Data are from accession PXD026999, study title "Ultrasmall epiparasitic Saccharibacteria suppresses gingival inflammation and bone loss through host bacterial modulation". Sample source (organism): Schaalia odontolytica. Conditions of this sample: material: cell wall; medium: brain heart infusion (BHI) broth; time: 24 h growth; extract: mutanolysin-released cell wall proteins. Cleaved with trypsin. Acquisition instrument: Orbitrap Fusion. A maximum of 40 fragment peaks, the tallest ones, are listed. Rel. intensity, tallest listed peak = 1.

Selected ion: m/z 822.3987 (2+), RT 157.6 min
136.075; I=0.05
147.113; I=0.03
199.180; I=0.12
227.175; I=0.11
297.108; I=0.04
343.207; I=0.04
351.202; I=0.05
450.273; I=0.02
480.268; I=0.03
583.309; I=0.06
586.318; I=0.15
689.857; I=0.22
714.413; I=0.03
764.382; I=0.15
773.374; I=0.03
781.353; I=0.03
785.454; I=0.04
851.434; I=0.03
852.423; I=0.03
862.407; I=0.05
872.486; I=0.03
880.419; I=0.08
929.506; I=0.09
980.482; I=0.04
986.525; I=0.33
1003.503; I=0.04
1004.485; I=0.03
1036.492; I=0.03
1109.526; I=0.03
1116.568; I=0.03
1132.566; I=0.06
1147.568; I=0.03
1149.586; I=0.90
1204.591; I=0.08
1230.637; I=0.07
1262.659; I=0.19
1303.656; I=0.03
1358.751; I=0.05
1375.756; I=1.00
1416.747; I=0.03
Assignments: 136.075 = imm Y; 297.108 = y2; 764.382 = y7; 781.353 = b8; 852.423 = a9; 862.407 = b9-18; 880.419 = b9; 1147.568 = b12
Leading candidate: LGYGAGDFVPGLTVDY
Certainty: good
Other contenders: none close
Molecular formula: C77H110N16O24; Precursor error: -3.1 ppm; Intensity explained: 10%; Backbone bonds with an ion: 4 of 15; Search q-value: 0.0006; Order taken from the database: L1-F8, P10-L12, T13-V14, D15-Y16